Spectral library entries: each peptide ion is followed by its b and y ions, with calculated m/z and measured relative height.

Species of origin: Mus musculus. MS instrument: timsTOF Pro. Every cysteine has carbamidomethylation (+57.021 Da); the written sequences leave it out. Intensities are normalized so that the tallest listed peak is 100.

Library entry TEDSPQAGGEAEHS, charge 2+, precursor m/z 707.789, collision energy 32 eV
346.124 63 b3
433.157 30 b4
443.188 58 y4
530.209 51 b5
572.231 60 y5
629.253 40 y6
658.268 38 b6
686.274 100 y7
729.305 39 b7
757.311 90 y8
885.370 36 y9
972.391 8 b10
982.422 64 y10
1069.454 38 y11

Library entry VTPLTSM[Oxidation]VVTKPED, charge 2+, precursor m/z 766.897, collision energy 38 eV
360.140 69 y3
411.260 47 b4
488.235 76 y4
512.308 58 b5
589.283 78 y5
599.340 90 b6
688.351 100 y6
746.375 17 b7
787.420 63 y7
845.444 87 b8
934.455 80 y8
944.512 25 b9
1021.487 69 y9

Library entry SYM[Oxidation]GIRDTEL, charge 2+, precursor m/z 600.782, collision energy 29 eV
362.192 23 y3
398.138 72 b3
455.159 45 b4
568.244 28 b5
633.320 69 y5
724.345 43 b6
746.404 66 y6
803.426 86 y7
839.372 15 b7
940.419 32 b8
950.461 100 y8
1069.462 58 b9

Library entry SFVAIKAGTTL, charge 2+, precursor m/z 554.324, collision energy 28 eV
334.176 30 b3
405.213 30 b4
462.256 39 y5
518.297 34 b5
590.351 97 y6
703.435 78 y7
717.429 56 b7
774.451 21 b8
774.472 100 y8
873.540 61 y9
875.499 26 b9
976.546 16 b10
1020.609 9 y10

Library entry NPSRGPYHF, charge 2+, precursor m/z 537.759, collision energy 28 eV
299.135 8 b3
303.145 31 y2
455.236 9 b4
466.208 8 y3
512.258 13 b5
563.261 5 y4
609.310 6 b6
620.283 17 y5
772.374 100 b7
776.384 12 y6
863.416 16 y7
909.433 8 b8
960.469 10 y8

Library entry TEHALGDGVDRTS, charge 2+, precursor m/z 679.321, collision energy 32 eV
363.199 55 y3
368.156 95 b3
439.194 86 b4
634.315 18 y6
806.364 71 y8
919.448 32 y9
990.485 100 y10

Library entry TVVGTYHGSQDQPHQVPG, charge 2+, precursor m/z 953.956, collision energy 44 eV
400.219 100 y4
458.261 86 b5
621.324 71 b6
634.331 41 y6
758.383 88 b7
762.389 68 y7
815.405 68 b8
877.416 34 y8
1092.507 16 y10

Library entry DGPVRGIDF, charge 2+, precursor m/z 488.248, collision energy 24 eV
369.177 18 b4
394.197 10 y3
451.219 9 y4
525.278 50 b5
582.299 18 b6
607.320 58 y5
695.383 100 b7
706.388 27 y6
803.441 58 y7
810.410 82 b8
860.462 16 y8

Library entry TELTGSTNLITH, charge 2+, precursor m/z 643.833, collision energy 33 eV
344.182 53 b3
370.208 21 y3
445.229 31 b4
483.293 29 y4
502.251 42 b5
589.283 36 b6
597.336 42 y5
698.383 32 y6
785.415 31 y7
842.437 92 y8
917.457 14 b9
943.484 100 y9
1056.568 56 y10

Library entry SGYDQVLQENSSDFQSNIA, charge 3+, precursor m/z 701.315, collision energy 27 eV
551.210 92 b5
650.278 57 b6
763.362 100 b7
881.400 71 y8
891.421 97 b8
1020.463 90 b9

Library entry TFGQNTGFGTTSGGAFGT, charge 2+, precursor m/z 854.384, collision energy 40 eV
306.145 55 b3
324.155 82 y3
395.193 100 y4
452.214 62 y5
548.246 26 b5
649.294 68 b6
697.315 62 y8
706.315 36 b7
853.384 57 b8

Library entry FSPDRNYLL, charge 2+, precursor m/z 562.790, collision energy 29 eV
522.292 54 y4
678.393 48 y5
717.331 48 b6
793.420 43 y6
880.395 55 b7
890.473 100 y7
977.505 22 y8
993.479 10 b8